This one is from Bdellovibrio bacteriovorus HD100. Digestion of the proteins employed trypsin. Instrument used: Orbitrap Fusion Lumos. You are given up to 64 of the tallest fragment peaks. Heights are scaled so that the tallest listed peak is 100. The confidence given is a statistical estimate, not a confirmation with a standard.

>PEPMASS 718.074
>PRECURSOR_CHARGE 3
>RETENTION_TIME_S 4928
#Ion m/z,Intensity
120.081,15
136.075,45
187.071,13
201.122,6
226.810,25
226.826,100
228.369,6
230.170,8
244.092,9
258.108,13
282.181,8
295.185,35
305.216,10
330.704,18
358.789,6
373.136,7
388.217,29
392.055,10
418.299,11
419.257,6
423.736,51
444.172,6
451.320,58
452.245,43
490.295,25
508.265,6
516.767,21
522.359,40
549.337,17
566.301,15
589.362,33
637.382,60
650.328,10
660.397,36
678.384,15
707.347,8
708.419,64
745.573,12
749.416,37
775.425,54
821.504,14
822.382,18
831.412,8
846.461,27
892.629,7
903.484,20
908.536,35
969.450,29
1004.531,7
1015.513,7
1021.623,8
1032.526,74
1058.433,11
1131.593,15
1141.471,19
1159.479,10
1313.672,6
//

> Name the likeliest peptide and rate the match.
- (tmtpro)-NAVADAGEVISLADAK(tmtpro) | firm, 99%

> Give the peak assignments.
1032.526: b(8), 708.419: y(4), 637.382: y(3), 451.320: y(1), 775.425: b(5), 522.359: y(2), 660.397: b(4), 908.536: y(6), 589.362: b(3), 846.461: b(6), 490.295: b(2), 903.484: b(7), 1131.593: b(9), 821.504: y(5), 187.071: internal-AD, 258.108: internal-ADA, 305.216: whole tag, 244.092: internal-DAG, 1021.623: y(7), 373.136: internal-DAGE, 1004.531: a(8), 419.257: b(1), 201.122: internal-IS